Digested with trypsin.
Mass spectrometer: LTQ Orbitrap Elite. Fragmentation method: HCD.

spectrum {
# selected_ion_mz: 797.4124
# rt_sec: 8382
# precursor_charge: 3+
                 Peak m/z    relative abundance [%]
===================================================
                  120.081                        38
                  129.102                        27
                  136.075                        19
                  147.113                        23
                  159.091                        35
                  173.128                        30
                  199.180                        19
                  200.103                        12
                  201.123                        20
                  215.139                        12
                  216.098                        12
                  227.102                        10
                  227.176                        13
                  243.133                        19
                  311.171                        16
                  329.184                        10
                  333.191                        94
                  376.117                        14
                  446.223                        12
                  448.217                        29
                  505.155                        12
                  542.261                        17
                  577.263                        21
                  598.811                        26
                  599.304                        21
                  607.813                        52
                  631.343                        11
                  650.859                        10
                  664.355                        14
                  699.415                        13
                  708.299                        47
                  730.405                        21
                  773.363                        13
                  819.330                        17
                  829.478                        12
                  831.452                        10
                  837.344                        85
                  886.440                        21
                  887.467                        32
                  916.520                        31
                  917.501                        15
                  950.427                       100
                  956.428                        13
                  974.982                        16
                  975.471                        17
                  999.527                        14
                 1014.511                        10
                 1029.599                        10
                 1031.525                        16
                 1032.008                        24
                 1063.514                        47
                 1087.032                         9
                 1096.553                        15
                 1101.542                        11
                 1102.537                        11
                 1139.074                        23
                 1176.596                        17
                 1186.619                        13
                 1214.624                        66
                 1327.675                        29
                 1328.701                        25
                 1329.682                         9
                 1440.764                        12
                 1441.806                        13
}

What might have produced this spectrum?
1) ISQLTRMGPTELLIEMEDWK (0.99)

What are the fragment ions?
y7 at 950.427, y2 at 333.191, y6 at 837.344, b11 at 1214.624, b11 2+ at 607.813, y8 at 1063.514, y5 at 708.299, imm. W at 159.091, b8 at 887.467, a2 at 173.128, y3 at 448.217, y1-H2O at 129.102, b11-H2O 2+ at 598.811, y1 at 147.113, y19 2+ at 1139.074, y4 at 577.263, b11-NH3 2+ at 599.304, b2 at 201.123, int EL at 243.133, int LL-CO at 199.180, y6-H2O at 819.330, y9 at 1176.596, b3-H2O at 311.171, y17 2+ at 1031.525, y16 2+ at 974.982, int MED at 376.117, b12 2+ at 664.355, int LL at 227.176, a11 at 1186.619, b6 at 699.415, y3-NH3 2+ at 216.098, int LT at 215.139, b13 at 1440.764, b3 at 329.184, y18-NH3 2+ at 1087.032
Further peaks fit a co-eluting peptide: AQEAC(cam)GPLEMDSALSVVQNLEK, 3+, precursor 797.06. Ions: b2 at 200.103, y5 at 631.343, y6 at 730.405, y7 at 829.478, y9 at 1029.599